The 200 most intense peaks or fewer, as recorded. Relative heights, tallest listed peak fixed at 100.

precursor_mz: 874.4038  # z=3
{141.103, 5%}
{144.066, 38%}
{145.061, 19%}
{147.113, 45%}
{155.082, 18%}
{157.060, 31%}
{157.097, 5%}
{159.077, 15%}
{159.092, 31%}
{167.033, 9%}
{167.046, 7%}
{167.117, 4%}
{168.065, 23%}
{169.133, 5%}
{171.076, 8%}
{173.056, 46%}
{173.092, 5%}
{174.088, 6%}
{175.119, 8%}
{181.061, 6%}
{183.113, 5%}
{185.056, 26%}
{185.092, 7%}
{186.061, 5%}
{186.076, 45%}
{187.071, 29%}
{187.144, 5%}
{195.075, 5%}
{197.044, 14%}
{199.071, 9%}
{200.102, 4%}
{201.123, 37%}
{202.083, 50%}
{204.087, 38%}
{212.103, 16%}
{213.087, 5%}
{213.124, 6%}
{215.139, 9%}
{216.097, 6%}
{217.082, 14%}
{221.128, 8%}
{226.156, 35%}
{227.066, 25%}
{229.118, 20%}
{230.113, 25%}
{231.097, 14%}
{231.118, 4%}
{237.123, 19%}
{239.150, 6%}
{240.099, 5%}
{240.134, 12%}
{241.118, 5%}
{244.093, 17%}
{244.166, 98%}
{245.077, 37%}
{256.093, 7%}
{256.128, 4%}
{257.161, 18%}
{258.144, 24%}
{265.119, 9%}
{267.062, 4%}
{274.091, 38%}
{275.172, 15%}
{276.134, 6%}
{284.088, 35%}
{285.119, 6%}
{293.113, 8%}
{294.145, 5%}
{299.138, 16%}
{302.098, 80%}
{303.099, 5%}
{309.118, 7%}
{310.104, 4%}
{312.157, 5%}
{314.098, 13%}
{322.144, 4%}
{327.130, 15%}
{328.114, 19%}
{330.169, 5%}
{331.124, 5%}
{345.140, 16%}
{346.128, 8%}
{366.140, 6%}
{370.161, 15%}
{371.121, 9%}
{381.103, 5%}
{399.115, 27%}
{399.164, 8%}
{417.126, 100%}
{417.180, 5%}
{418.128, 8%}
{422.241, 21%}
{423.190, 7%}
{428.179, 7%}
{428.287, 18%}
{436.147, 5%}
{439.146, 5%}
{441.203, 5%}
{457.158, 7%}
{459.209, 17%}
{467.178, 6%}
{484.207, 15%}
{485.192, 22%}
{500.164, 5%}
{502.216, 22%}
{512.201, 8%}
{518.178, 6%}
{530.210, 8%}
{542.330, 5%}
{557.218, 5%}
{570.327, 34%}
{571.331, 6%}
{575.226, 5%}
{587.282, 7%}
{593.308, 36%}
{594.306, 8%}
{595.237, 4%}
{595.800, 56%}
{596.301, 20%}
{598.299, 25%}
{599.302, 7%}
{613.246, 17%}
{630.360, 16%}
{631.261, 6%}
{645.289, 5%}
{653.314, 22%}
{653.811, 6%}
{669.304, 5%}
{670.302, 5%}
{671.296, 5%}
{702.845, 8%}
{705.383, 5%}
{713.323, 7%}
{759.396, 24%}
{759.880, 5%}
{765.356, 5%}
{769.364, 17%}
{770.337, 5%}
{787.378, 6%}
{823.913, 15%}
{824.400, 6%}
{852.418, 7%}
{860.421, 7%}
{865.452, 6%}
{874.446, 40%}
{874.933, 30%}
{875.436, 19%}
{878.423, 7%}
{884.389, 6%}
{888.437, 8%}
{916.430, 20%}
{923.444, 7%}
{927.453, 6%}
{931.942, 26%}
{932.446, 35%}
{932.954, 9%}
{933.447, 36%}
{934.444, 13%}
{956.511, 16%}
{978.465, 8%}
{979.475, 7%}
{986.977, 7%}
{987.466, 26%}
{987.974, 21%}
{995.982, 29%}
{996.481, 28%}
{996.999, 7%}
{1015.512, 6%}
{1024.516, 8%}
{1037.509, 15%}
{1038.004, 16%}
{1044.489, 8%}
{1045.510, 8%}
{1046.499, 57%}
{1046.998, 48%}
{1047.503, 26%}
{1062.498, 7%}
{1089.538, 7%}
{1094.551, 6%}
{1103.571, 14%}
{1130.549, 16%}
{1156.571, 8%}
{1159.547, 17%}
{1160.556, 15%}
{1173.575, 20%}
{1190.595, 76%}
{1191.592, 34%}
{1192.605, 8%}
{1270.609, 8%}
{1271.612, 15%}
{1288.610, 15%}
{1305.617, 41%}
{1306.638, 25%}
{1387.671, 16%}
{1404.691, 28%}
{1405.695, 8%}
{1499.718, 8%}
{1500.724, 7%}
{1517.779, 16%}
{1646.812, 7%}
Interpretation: DGEDLTQDTELVDTRPAGDGNFQK
Certainty: very high, 99%
PTMs: none
Elemental formula: C108H169N31O45
Monoisotopic mass: 2620.1889 Da
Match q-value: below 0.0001
Measured neutral mass: 2620.190 Da
Order taken from the database: D1-G2, D8-T9, P16-A17, G18-D19, G20-N21
Matched peaks: 147.113 is y1, 275.172 is y2, 422.241 is y3, 593.308 is y5, 765.356 is y7, 933.447 is y9, 1089.538 is y10, 1190.595 is y11, 595.800 is y11²⁺, 1305.617 is y12, 653.314 is y12²⁺, 1404.691 is y13, 702.845 is y13²⁺, 1517.779 is y14, 759.396 is y14²⁺, 1646.812 is y15, 823.913 is y15²⁺, 931.942 is y17²⁺, 995.982 is y18²⁺, 1046.499 is y19²⁺, 173.056 is b2, 302.098 is b3, 417.126 is b4, 530.210 is b5, 631.261 is b6, 257.161 is y2-H2O, 258.144 is y2-NH3, 916.430 is y9-NH3, 1173.575 is y11-NH3, 587.282 is y11-NH3²⁺, 1288.610 is y12-NH3, 1387.671 is y13-NH3, 923.444 is y17-NH3²⁺, 986.977 is y18-H2O²⁺, 987.466 is y18-NH3²⁺, 1037.509 is y19-H2O²⁺, 284.088 is b3-H2O, 399.115 is b4-H2O, 512.201 is b5-H2O, 613.246 is b6-H2O, 145.061 is a2, 502.216 is a5, 159.077 is int. GE-CO, 187.071 is int. GE, 187.144 is int. LT-CO, 199.071 is int. DT-H2O, 201.123 is int. DL-CO, 212.103 is int. TQ-H2O, 213.087 is int. TE-H2O, 215.139 is int. LT, 216.097 is int. QD-CO, 217.082 is int. DT, 227.066 is int. ED-H2O, 229.118 is int. DL, 230.113 is int. TQ, 231.097 is int. TE, 244.093 is int. QD, 245.077 is int. ED, 276.134 is int. FQ, 312.157 is int. DLT-H2O, 327.130 is int. TQD-H2O, 328.114 is int. DTE-H2O, 330.169 is int. DLT, 345.140 is int. TQD, 346.128 is int. DTE, 459.209 is int. EDLT, 231.118 is int. TQ+i, 303.099 is b3+i, 418.128 is b4+i, 596.301 is y11²⁺+i, 653.811 is y12²⁺+i, 932.446 is y17²⁺+i, 932.954 is y17²⁺+2i, 934.444 is y9+i, 987.974 is y18-NH3²⁺+i, 996.481 is y18²⁺+i, 1038.004 is y19-H2O²⁺+i, 1046.998 is y19²⁺+i, 1047.503 is y19²⁺+2i, 1191.592 is y11+i, 1192.605 is y11+2i, 1405.695 is y13+i

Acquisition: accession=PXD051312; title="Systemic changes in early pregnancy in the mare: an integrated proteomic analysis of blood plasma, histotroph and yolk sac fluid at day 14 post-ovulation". The analysed material came from Equus caballus. The digest was prepared with trypsin. Fragmentation was carried out by HCD.